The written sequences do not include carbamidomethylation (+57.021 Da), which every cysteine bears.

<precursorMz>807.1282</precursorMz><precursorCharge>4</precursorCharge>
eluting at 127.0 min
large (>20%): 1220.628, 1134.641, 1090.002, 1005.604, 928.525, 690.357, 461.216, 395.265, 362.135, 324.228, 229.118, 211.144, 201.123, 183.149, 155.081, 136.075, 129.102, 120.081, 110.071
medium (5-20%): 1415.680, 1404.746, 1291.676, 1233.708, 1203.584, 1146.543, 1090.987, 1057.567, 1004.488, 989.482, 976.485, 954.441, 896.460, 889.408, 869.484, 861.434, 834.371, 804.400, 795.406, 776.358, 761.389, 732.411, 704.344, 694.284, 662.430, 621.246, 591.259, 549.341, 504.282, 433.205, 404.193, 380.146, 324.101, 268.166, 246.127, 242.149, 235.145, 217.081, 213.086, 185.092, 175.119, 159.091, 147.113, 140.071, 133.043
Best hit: ETPGLYCLLGDVLQDHSCYDKAWELSR
Posterior probability: 0.90
Other candidates: -
Mods: only the fixed ones
Elemental formula: C141H213N37O46S2
Intensity explained: 27%
Protein: Tetratricopeptide repeat protein 27 (Ttc27, Q8CD92)
Stretches of unproven order: E1-L8, G10-V12, L13-D15, H16-K21, E24-S26
Marked peaks: 136.075 imm Y | 1090.002 y(18)^2+ | 110.071 imm H | 690.357 y(5) | 761.389 y(6) | 268.166 internal PGL | 1146.543 y(19)^2+ | 954.441 y(15)^2+ | 159.091 imm W | 704.344 internal PGLYCL | 776.358 y(12)^2+ | 133.043 imm C(cam) | 504.282 y(4) | 213.086 b(2)-H2O | 591.259 internal PGLYC | 175.119 y(1)
Further peaks fit a co-eluting peptide: ESYVETELIFALAK, 2+, precursor 806.93. Ions: 147.113 y(1) | 217.081 b(2) | 380.146 b(3) | 549.341 y(5) | 1005.604 y(9) | 1134.641 y(10) | 1233.708 y(11)

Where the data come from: Species: Mus musculus. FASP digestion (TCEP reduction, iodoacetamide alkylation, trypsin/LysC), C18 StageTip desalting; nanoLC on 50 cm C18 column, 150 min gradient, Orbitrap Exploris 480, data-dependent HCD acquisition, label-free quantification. The digesting enzyme was trypsin. Instrument used: Orbitrap Exploris 480. Fragmentation used: HCD.